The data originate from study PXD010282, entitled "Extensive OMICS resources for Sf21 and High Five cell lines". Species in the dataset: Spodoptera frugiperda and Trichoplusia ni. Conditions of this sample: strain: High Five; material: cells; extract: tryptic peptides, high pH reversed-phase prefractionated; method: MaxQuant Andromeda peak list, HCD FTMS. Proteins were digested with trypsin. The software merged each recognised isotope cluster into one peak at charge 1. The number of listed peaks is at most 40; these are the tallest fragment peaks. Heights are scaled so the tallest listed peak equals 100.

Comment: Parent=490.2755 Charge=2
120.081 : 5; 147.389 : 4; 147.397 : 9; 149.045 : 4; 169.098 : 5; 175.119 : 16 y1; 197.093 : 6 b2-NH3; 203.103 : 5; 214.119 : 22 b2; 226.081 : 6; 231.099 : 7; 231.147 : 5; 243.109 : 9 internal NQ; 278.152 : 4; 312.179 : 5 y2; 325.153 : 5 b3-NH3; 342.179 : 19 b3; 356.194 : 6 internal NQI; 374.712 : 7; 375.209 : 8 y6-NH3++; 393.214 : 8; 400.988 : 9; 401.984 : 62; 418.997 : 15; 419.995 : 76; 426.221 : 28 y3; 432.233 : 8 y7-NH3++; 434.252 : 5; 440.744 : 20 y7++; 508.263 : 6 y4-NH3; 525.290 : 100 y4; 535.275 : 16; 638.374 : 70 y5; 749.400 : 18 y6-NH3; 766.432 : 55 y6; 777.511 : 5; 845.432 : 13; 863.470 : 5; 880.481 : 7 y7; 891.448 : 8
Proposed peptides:
1. VNQIVNHR (firm, 99%)
Elemental formula: C41H70N16O12 | Share of listed intensity explained: 59% | Backbone bonds with an ion: 7 of 7 | Measured neutral mass: 978.536 Da | Specificity: one end was not made by the enzyme | Order taken from the database: none